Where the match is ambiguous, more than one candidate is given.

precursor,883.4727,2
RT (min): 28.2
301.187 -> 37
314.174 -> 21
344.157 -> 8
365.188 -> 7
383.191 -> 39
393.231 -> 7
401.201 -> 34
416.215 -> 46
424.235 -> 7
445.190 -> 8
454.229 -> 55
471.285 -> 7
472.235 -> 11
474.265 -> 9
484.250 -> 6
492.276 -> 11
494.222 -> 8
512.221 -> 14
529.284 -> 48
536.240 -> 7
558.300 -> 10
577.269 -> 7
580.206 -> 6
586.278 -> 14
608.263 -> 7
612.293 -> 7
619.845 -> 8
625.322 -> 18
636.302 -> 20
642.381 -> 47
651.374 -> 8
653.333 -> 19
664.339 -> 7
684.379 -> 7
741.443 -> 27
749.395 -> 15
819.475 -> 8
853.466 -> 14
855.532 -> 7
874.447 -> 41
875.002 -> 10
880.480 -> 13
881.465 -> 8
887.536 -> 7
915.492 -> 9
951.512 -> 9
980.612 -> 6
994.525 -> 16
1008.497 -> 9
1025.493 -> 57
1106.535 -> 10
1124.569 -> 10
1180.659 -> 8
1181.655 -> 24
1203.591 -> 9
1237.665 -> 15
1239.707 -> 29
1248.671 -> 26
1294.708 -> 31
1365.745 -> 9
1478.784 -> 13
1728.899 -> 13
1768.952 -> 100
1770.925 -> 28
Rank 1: [Formyl]-TLASAGGPDNLVLLDPGK (85%)
PTMs: formylation on the N-terminus
Calculated monoisotopic mass: 1764.9258 Da
Mass error: +2.9 ppm
Protein's organism: Mus musculus
Observed mass: 1764.931 Da
Residues whose order the peaks leave open: T1-A3, P8-L11, P16-K18
Peak identities: 1025.493 b11, 454.229 b5-H2O, 642.381 y6, 416.215 y4, 383.191 b4-H2O, 301.187 y3, 401.201 b4, 1294.708 y13, 741.443 y7, 314.174 b3, 1237.665 b13, 586.278 b7, 472.235 b5, 1106.535 b12-H2O, 1124.569 b12, 1365.745 y14, 1180.659 y11

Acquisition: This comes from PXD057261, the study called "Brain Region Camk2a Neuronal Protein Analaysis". Biological source: Mus musculus. Proteolysis was carried out with trypsin. The mass spectrometer was timsTOF Pro.